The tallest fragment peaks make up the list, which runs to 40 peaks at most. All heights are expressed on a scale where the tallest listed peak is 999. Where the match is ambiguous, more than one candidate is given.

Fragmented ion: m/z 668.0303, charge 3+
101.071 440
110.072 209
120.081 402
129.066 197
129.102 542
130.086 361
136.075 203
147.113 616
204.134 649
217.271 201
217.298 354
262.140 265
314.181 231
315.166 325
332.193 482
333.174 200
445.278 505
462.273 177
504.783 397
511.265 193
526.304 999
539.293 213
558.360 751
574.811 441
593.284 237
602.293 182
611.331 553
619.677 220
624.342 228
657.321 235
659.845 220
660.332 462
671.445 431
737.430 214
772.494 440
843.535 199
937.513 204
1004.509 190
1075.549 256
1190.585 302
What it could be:
1. GAPERILDRC(triox)ATILLQGK [90%]
Chemical formula: C84H148N26O28S
Precursor mass error: +0.7 ppm
Explained intensity: 55%
Protein match: Sodium/potassium-transporting ATPase subunit alpha-3 (Atp1a3, Q6PIC6)
Position in protein: 499-516
Identified fragments: a2 101.07; b2 129.07; y1-H2O 129.10; y1-NH3 130.09; y1 147.11; y2 204.13; y3-H2O 314.18; y3-NH3 315.17; y3 332.19; y4 445.28; b9^2 504.78; b5 511.27; y5 558.36; b6 624.34; b12-H2O^2 657.32; y6 671.45; b7 737.43; y7 772.49; y8 843.54; y16^2 937.51

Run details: This sample is of Mus musculus origin. Conditions of this sample: strain: C57BL/10J; extract: SDS lysate, MED FASP LysC and trypsin digest. Proteolytic enzyme: trypsin. Run on Q Exactive HF, fragmented with HCD.